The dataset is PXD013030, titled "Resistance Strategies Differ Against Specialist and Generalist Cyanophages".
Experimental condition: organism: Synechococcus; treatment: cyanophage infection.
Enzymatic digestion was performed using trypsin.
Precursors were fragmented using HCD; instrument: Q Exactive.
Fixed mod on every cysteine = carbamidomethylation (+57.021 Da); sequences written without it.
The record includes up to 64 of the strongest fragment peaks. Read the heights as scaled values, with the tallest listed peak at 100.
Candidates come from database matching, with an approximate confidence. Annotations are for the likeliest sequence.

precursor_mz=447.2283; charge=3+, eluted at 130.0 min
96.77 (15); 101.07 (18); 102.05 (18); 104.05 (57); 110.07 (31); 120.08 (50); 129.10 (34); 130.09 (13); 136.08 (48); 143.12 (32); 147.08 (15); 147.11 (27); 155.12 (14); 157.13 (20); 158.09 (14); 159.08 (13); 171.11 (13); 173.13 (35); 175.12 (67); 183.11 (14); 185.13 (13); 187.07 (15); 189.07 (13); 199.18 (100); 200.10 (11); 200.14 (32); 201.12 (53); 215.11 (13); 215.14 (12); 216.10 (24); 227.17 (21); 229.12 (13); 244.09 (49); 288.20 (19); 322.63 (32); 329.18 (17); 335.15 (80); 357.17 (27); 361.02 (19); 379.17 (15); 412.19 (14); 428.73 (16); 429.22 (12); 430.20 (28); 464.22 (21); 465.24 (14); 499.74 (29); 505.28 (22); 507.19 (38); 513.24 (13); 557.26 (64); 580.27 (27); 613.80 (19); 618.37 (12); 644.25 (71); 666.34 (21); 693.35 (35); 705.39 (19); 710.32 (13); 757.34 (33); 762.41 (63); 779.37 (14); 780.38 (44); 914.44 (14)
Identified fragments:
175.12: y1
335.15: y2
507.19: y4
644.25: y5
322.63: y5++
757.34: y6
379.17: y6++
464.22: y8++
499.74: y9++
557.26: y10++
613.80: y11++
227.17: b2
158.09: y1-NH3
199.18: a2
244.09: int. DAG
357.17: int. LDAG
110.07: imm(H)
Peptide call: LLDAGLLHGDCR
How sure: very strong
Runners-up: nothing close
Formula: C56H94N18O18S
Calculated monoisotopic mass: 1338.6714 Da
Precursor error: -6.2 ppm
Matched intensity: 40%
Bonds covered: 9 of 11
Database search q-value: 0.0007
Precursor neutral mass: 1338.663 Da
Termini: one end was not made by the enzyme